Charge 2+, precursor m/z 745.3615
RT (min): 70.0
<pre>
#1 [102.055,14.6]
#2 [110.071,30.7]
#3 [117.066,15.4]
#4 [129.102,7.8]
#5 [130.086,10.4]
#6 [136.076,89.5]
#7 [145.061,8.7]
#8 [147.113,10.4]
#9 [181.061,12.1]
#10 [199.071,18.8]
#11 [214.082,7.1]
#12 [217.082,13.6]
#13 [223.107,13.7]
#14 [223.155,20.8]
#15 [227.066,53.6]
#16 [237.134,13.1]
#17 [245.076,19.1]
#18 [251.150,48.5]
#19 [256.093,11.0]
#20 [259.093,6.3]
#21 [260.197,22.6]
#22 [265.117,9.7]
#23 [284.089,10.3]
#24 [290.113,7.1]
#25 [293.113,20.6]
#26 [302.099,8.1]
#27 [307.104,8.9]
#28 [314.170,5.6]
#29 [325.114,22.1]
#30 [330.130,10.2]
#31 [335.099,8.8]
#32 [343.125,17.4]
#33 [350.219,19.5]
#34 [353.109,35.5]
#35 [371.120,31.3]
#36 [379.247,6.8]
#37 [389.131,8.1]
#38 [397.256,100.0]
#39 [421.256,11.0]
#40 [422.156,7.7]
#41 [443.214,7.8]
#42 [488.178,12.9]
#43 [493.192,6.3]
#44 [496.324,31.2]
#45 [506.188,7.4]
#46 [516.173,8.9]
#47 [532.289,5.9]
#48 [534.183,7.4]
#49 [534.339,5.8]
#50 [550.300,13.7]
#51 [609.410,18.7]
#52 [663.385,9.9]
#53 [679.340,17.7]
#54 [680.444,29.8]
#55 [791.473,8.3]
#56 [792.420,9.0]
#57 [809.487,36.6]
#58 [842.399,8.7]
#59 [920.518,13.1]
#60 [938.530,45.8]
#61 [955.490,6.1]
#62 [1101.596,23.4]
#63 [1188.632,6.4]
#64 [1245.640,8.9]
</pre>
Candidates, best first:
  EDGSYEEALVHLK [near certain]
Mods: none | Elemental formula: C65H100N16O24 | Precursor error: -0.8 ppm | Matched intensity: 77% | Backbone bonds with an ion: 11 of 12 | Source protein: Butyrophilin subfamily 1 member A1 (BTN1A1, Q13410) | Position in protein: 128-140 | Observed mass: 1488.708 Da
Peaks accounted for:
102.055 a1
110.071 immonium H
117.066 GS-CO internal
129.102 y1-H2O
130.086 y1-NH3
136.076 immonium Y
145.061 GS internal
147.113 y1
217.082 a2
223.155 HL-CO internal
227.066 b2-H2O
237.134 VH internal
245.076 b2
251.150 HL internal
259.093 EE internal
260.197 y2
265.117 YE-CO internal
284.089 b3-H2O
293.113 YE internal
302.099 b3
314.170 EAL internal
330.130 EEA internal
350.219 LVH internal
371.120 b4-H2O
379.247 y3-H2O
389.131 b4
397.256 y3
421.256 ALVH internal
422.156 YEE internal
443.214 EEAL internal
493.192 YEEA internal
496.324 y4
534.183 b5-H2O
609.410 y5
680.444 y6
791.473 y7-H2O
809.487 y7
920.518 y8-H2O
938.530 y8
1101.596 y9
1188.632 y10
1245.640 y11

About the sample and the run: The biological material was derived from Homo sapiens. Proteins were subjected to digestion with trypsin. These are HCD spectra.